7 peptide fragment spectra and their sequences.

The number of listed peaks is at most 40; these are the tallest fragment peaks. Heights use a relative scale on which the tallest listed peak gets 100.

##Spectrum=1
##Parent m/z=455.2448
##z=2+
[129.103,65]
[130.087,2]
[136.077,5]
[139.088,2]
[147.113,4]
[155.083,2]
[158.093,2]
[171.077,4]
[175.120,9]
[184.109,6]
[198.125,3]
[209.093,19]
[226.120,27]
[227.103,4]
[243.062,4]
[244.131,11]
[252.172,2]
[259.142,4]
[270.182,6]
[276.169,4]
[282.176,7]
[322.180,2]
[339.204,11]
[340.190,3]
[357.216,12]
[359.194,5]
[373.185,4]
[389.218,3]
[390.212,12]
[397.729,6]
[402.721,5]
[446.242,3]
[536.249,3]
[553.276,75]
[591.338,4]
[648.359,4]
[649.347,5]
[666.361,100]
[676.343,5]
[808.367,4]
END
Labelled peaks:
175.120  y1 +R
276.169  y2 +T
390.212  y3 +N
553.276  y4 +Y
666.361  y5 +L
397.729  y6(2+) +K
244.131  b2 +DK
357.216  b3 +L
158.093  y1-NH3
259.142  y2-NH3
373.185  y3-NH3
536.249  y4-NH3
389.218  y6-NH3(2+)
226.120  b2-H2O
227.103  b2-NH3
339.204  b3-H2O
340.190  b3-NH3
446.242  parent-H2O(2+)
136.077  imm. Y
Hits:
1) DKLYNTR [near certain, 99%]
Mods: none | Calculated mass: 908.4716 Da | Precursor mass error: +3.8 ppm | Intensity explained: 65% | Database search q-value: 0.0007 | Measured neutral mass: 908.475 Da | Residues the ladder does not order: none

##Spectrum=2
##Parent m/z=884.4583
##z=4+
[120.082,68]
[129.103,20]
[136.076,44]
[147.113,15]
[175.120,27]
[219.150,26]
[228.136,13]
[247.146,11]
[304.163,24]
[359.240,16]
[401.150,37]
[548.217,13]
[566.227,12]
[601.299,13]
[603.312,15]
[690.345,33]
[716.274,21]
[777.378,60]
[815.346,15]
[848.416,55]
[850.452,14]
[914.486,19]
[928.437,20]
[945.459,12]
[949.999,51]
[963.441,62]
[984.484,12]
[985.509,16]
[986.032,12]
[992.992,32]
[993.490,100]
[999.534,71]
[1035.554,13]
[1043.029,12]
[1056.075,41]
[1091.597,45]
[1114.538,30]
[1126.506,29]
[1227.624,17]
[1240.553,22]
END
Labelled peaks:
175.120  y1 +R
359.240  y3 +IA
603.312  y5 +ED
690.345  y6 +S
777.378  y7 +S
848.416  y8 +A
963.441  y9 +D
1126.506  y10 +Y
1240.553  y11 +N
914.486  b17(2+)
949.999  b18(2+) +A
999.534  b19(2+) +V
1056.075  b20(2+) +L
1091.597  b21(2+) +A
228.136  int. IN
136.076  imm. Y
Hits:
1) ILGVHIM(+15.99)SPNAGELIHEAVLAINYDASSEDIAR [very likely, 90%]
Mods: oxidation on M7 | Calculated mass: 3533.7824 Da | Precursor mass error: +6.1 ppm | Intensity explained: 52% | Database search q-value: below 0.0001 | Measured neutral mass: 3533.804 Da | Residues the ladder does not order: I1-E17, E29-D30, I31-A32

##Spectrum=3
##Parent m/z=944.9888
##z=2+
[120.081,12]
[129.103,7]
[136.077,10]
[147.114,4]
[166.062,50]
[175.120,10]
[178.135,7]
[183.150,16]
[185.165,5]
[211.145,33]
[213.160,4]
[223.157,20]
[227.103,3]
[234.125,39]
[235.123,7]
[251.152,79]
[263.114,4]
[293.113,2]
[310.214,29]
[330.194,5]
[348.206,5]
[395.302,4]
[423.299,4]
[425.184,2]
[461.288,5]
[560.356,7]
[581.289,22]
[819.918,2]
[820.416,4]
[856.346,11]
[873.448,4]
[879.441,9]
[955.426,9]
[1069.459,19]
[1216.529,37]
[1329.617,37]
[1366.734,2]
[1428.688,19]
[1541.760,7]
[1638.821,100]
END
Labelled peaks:
175.120  y1 +R
581.289  y4 +C(+57.02)FV
856.346  y6 +C(+57.02)D
955.426  y7 +V
1069.459  y8 +N
1216.529  y9 +F
1329.617  y10 +I
1428.688  y11 +V
1541.760  y12 +L
1638.821  y13 +P
819.918  y13(2+)
251.152  b2 +IH
348.206  b3 +P
461.288  b4 +L
560.356  b5 +V
879.441  y14-H2O(2+)
330.194  b3-H2O
223.157  a2
183.150  int. PL-CO
185.165  int. LV-CO
211.145  int. PL
213.160  int. LV
310.214  int. PLV
423.299  int. PLVI
120.081  imm. F
820.416  y13(2+) isotope
Hits:
1) IHPLVIFNVC(+57.02)DC(+57.02)FVR [near certain, 99%]
Mods: carbamidomethylation on C10 and carbamidomethylation on C12 | Calculated mass: 1887.9488 Da | Precursor mass error: +7.5 ppm | Intensity explained: 78% | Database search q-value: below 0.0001 | Measured neutral mass: 1887.963 Da | Residues the ladder does not order: I1-H2, C10-D11, C12-V14

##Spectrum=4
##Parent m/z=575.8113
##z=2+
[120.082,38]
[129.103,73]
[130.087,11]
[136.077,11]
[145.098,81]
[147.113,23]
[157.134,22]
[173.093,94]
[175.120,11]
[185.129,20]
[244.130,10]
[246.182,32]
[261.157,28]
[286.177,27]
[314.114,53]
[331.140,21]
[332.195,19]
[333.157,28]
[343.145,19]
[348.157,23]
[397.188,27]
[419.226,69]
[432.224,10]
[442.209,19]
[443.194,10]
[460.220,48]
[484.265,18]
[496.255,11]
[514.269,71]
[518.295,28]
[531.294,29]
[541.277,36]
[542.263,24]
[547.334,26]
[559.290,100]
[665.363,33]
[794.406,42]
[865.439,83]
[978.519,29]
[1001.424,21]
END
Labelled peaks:
147.113  y1 +K
261.157  y2 +N
332.195  y3 +A
419.226  y4 +S
518.295  y5 +V
665.363  y6 +F
794.406  y7 +E
865.439  y8 +A
978.519  y9 +I
173.093  b2 +TA
286.177  b3 +I
129.103  y1-H2O
130.087  y1-NH3
244.130  y2-NH3
145.098  a2
157.134  int. AI-CO
185.129  int. AI
348.157  int. AEF
120.082  imm. F
Hits:
1) TAIAEFVSANK [near certain, 99%]
Mods: none | Calculated mass: 1149.6030 Da | Precursor mass error: +4.4 ppm | Intensity explained: 55% | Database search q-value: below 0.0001 | Measured neutral mass: 1149.608 Da | Residues the ladder does not order: T1-A2

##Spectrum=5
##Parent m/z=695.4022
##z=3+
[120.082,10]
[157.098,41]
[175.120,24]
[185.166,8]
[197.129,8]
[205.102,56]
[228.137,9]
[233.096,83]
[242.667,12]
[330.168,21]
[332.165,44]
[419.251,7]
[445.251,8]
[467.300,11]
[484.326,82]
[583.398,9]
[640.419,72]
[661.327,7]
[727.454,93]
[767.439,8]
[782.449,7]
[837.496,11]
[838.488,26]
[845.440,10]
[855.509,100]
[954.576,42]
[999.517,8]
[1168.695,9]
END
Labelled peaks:
175.120  y1 +R
484.326  y4 +PVI
242.667  y4(2+)
583.398  y5 +V
640.419  y6 +G
727.454  y7 +S
855.509  y8 +Q
954.576  y9 +V
233.096  b2 +TM
332.165  b3 +V
445.251  b4 +I
661.327  b6 +TD
845.440  b8 +LA
467.300  y4-NH3
837.496  y8-H2O
838.488  y8-NH3
419.251  y8-H2O(2+)
999.517  b10-H2O
205.102  a2
157.098  int. GV
197.129  int. VP
228.137  int. VQ
330.168  int. ITD
Hits:
1) TMVITDLAATLVQSGVPVIR [near certain, 99%]
Mods: none | Calculated mass: 2083.1711 Da | Precursor mass error: +6.5 ppm | Intensity explained: 95% | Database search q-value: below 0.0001 | Measured neutral mass: 2083.185 Da | Residues the ladder does not order: T1-M2, T5-D6, L7-A8, A9-L11, P17-I19

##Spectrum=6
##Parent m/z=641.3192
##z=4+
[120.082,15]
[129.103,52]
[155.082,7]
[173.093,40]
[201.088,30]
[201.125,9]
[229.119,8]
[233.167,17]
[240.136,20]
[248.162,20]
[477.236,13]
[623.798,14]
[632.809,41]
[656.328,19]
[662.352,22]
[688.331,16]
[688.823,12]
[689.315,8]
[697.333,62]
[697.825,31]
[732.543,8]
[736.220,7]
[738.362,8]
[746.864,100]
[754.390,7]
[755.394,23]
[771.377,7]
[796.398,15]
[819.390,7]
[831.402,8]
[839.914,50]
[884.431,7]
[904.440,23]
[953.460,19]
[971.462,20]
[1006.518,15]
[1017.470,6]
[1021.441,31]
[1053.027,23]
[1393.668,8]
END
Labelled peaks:
248.162  y2 +TK
662.352  y5 +REE
1006.518  y8 +TKD
632.809  y10(2+) +EE
1393.668  y11 +E
697.333  y11(2+)
746.864  y12(2+) +V
796.398  y13(2+) +V
839.914  y14(2+) +S
904.440  y15(2+) +E
1053.027  y18(2+) +PTV
201.088  b2 +AE
656.328  b6
755.394  b7 +V
884.431  b8 +E
971.462  b9 +S
129.103  y1-H2O
623.798  y10-H2O(2+)
688.331  y11-H2O(2+)
688.823  y11-NH3(2+)
831.402  y14-NH3(2+)
738.362  b7-NH3
953.460  b9-H2O
477.236  b9-H2O(2+)
173.093  a2
201.125  int. TV
229.119  int. VE
Hits:
1) AEEKPTVESVVEEETKDREETK [near certain, 99%]
Mods: none | Calculated mass: 2561.2344 Da | Precursor mass error: +5.2 ppm | Intensity explained: 80% | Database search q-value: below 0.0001 | Measured neutral mass: 2561.248 Da | Residues the ladder does not order: A1-E2, E3-K4, P5-T6, T15-D17, R18-E20, T21-K22

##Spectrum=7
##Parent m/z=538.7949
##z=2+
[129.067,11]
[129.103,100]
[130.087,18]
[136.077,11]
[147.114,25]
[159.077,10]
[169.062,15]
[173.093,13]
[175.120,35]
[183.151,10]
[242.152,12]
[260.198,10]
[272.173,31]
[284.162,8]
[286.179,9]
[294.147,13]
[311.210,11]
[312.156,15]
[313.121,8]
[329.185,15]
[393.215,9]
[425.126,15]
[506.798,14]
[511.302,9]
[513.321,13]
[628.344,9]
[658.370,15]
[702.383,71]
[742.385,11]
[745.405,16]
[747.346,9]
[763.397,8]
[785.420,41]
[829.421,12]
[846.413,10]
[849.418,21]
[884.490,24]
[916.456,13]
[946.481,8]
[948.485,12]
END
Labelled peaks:
175.120  y1 +R
702.383  y6
849.418  y7 +M(+15.99)
948.485  y8 +V
785.420  y7-CH4SO
311.210  b3-CH4SO
Hits:
1) KVM(+15.99)PTSLER [near certain, 99%]
Mods: oxidation on M3 | Calculated mass: 1075.5696 Da | Precursor mass error: +5.3 ppm | Intensity explained: 27% | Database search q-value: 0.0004 | Measured neutral mass: 1075.575 Da | Residues the ladder does not order: P4-E8

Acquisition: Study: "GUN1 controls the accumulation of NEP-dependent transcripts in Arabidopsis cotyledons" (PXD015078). The sample was obtained from Arabidopsis thaliana. Proteins were cut into peptides with trypsin. The mass spectrometer used for acquisition was Q Exactive.